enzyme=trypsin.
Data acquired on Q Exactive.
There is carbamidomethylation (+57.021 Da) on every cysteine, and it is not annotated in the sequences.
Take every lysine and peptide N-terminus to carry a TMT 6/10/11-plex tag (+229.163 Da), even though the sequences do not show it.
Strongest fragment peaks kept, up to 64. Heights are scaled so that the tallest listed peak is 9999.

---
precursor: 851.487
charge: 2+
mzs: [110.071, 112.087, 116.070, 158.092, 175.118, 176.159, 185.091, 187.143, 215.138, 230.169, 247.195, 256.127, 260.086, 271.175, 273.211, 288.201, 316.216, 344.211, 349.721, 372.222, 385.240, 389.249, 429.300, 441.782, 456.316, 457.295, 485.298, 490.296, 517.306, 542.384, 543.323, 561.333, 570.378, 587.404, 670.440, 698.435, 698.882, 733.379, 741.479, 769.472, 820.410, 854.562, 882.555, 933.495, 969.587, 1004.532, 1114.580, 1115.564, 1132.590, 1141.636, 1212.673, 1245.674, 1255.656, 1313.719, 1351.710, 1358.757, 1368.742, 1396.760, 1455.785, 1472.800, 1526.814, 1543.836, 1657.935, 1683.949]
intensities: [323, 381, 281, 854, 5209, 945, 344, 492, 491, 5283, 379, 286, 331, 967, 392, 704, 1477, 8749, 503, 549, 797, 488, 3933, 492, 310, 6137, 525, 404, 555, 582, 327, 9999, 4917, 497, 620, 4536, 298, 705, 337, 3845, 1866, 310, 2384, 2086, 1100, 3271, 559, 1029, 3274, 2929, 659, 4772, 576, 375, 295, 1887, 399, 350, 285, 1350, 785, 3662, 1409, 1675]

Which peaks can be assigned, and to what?
y1 +R 175.12, y2 +L 288.20, y3 +T 389.25, y4 +T 490.30, y5 +A 561.33, y7 +GD 733.38, y8 +S 820.41, y9 +L 933.50, y10 +A 1004.53, y11 +Q 1132.59, y12 +L 1245.67, y13 +I 1358.76, b1 +N 344.21, b2 +I 457.30, b3 +L 570.38, b4 +Q 698.44, b5 +A 769.47, b6 +L 882.56, b7 +S 969.59, b9 +GD 1141.64, b10 +A 1212.67, b11 +T 1313.72, y1-NH3 158.09, y2-NH3 271.18, y3-NH3 372.22, y5-H2O 543.32, y11-H2O 1114.58, y11-NH3 1115.56, b12-H2O 1396.76, a1 316.22, a2 429.30, a3 542.38, a4 670.44, a5 741.48, a6 854.56, TL-CO internal 187.14, TL internal 215.14, SGD internal 260.09, imm(R-NH3) 112.09, tag ion 230.17

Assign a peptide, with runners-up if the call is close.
{"NILQALSGDATTLR": 0.99}

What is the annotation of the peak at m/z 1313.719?
m/z 1313.719 is identified as b11, representing the first 11 residues (NILQALSGDAT), charge 1+.

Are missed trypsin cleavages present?
No missed cleavages.

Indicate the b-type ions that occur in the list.
b1, b2, b3, b4, b5, b6, b7, b9, b10 and b11.